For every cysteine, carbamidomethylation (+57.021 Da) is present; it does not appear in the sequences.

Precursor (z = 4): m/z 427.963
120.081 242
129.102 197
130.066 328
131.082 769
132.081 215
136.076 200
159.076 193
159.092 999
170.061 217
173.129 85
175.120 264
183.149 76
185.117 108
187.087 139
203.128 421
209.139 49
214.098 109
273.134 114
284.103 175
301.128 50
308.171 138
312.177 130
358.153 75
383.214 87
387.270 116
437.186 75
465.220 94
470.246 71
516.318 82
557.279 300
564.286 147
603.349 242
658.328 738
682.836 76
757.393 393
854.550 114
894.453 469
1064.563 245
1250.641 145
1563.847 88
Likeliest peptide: SAWNWGLHVTSSAHR
Confidence in the match: 99%
PTMs: none
Monoisotopic mass: 1707.8230 Da
Explained intensity: 60%
Bond coverage: 12 of 14
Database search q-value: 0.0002
From protein: Sulfite oxidase (BJF96_g10197, A0A2J8CWI5)
Location: 446-460
Protein's organism: Verticillium dahliae
Matched peaks:
imm. W 159.092
a2 131.082
y6 658.328
y8 894.453
y7 757.393
y5 557.279
y1 175.120
y10 1064.563
b2 159.076
y11 1250.641
internal GLH 308.171
y2 312.177
internal WN-CO 273.134
y3 383.214
y12²⁺ 682.836
internal NWG 358.153
y4 470.246
internal WN 301.128

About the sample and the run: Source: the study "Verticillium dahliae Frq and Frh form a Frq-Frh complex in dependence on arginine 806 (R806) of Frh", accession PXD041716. The sample material stems from Verticillium dahliae JR2. Mycelia grown 2 days in simulated xylem medium in light; GFP-trap pull-down; chloroform-methanol extraction; trypsin digestion with RapiGest; StageTip cleanup; LC-MS/MS on Q Exactive HF (HCD); MaxQuant/Perseus label-free analysis. Sample details: strain: JR2; material: mycelium; medium: simulated xylem medium; time: 2 days; extract: GFP pull-down eluate. Digestion was done with trypsin. Analysis was carried out on Q Exactive HF. These are deconvoluted peaks, so an ion of higher charge, the precursor included, can appear at its 1+ m/z.